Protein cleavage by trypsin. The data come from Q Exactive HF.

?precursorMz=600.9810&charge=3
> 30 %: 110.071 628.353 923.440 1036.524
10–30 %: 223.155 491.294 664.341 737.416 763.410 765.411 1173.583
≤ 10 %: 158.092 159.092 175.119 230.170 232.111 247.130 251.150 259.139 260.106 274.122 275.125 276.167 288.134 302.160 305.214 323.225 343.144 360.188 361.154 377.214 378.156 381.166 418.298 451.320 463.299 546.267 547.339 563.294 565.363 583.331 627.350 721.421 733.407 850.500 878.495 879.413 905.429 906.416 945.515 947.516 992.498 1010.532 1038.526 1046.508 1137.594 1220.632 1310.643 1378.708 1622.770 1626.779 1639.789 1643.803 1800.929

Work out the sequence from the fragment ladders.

Converting the precursor at m/z 600.9810 (3+) to neutral mass gives 1799.921 Da.

y ions, from the C-terminus, starting at water plus a proton (19.018):
y1 175.119: +156.101 = R
y2 276.167: +101.048 = T
y3 377.214: +101.047 = T
y4 563.294: +186.080 = W
y5 664.341: +101.047 = T
y6 763.410: +99.069 = V
y7 923.440: +160.030 = C(+57.02)
y8 1036.524: +113.084 = L/I
y9 1173.583: +137.059 = H
y10 1310.643: +137.060 = H
MH+ exceeds the last y ion by 490.29, corresponding to W with the terminal +304.21

For the b series, read from the N-terminus and start from a proton (1.007):
b1 491.294: +490.287 = W with the terminal +304.21
b2 628.353: +137.059 = H
b3 765.411: +137.058 = H
b4 878.495: +113.084 = L/I
b5 1038.526: +160.031 = C(+57.02)
b6 1137.594: +99.068 = V

The spectrum is assigned to (tmtpro)-WHHIC(cam)VTWTTR, calculated mass 1799.921 Da. The ladders do not distinguish L from I.

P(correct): 99%
Ions assigned:
immonium H	110.071
y1-NH3+	158.092
immonium W	159.092
y1+	175.119
internal-HI-CO	223.155
internal-C(cam)V-CO	232.111
internal-HH-CO	247.130
internal-HI	251.150
y2-NH3+	259.139
internal-C(cam)V	260.106
internal-IC(cam)	274.122
internal-HH	275.125
y2+	276.167
internal-TW	288.134
intact tag	305.214
internal-C(cam)VT-H2O	343.144
y3-NH3+	360.188
internal-C(cam)VT	361.154
y3+	377.214
a1+	463.299
b1+	491.294
y4-NH3+	546.267
y4+	563.294
b2+	628.353
y5+	664.341
a3+	737.416
y6+	763.410
b3+	765.411
a4+	850.500
b4+	878.495
y7-H2O+	905.429
y7-NH3+	906.416
y7+	923.440
a5+	1010.532
y8+	1036.524
b5+	1038.526
b6+	1137.594
y9+	1173.583
b7-H2O+	1220.632
y10+	1310.643
parent+	1800.929